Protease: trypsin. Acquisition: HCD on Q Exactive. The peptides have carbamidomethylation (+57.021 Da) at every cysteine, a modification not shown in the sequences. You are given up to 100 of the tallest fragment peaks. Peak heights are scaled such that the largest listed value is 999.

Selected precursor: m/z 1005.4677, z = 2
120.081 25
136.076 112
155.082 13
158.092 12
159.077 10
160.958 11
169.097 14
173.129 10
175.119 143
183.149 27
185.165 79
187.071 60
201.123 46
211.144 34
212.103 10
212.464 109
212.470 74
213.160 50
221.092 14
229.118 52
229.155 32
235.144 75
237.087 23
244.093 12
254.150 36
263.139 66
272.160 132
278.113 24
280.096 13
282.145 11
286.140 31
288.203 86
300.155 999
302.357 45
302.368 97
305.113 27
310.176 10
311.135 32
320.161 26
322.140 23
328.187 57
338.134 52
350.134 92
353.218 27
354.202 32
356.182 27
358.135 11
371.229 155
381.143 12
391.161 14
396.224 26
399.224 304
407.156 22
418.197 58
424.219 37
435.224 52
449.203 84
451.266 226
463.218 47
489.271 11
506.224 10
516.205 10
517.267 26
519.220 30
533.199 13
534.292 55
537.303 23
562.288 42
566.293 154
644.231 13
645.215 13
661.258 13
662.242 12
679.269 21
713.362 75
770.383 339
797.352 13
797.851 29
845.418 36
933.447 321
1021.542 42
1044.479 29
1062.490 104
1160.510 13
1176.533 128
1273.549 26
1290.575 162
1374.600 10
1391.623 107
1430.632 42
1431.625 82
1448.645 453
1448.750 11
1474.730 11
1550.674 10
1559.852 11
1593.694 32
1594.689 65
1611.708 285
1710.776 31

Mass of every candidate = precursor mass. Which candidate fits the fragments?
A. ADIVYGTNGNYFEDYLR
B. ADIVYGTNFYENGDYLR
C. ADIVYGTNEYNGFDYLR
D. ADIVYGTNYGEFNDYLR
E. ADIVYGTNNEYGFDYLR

Option E, ADIVYGTNNEYGFDYLR. The number of matched b and y ions is 14 for A, 15 for B, 16 for C, 14 for D and 18 for E.

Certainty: 99%
Assignments:
- imm(F), 120.081
- imm(Y), 136.076
- y1-NH3, 158.092
- a2, 159.077
- y1, 175.119
- int. IV-CO, 185.165
- b2, 187.071
- int. DI-CO, 201.123
- int. IV, 213.160
- int. YG, 221.092
- int. DI, 229.118
- int. VY-CO, 235.144
- int. NE, 244.093
- int. VY, 263.139
- a3, 272.160
- b3-H2O, 282.145
- y2, 288.203
- b3, 300.155
- int. VYG, 320.161
- int. YGT, 322.140
- int. DIV, 328.187
- int. EYG, 350.134
- int. NNE, 358.135
- a4, 371.229
- b4, 399.224
- int. NEY, 407.156
- y3, 451.266
- a5, 534.292
- b5, 562.288
- y4, 566.293
- y5, 713.362
- y6, 770.383
- y13-H2O++, 797.352
- y13-NH3++, 797.851
- y7, 933.447
- y8-H2O, 1044.479
- y8, 1062.490
- y9, 1176.533
- y10-NH3, 1273.549
- y10, 1290.575
- y11-NH3, 1374.600
- y11, 1391.623
- y12-H2O, 1430.632
- y12-NH3, 1431.625
- y12, 1448.645
- y13-H2O, 1593.694
- y13-NH3, 1594.689
- y13, 1611.708
- y14, 1710.776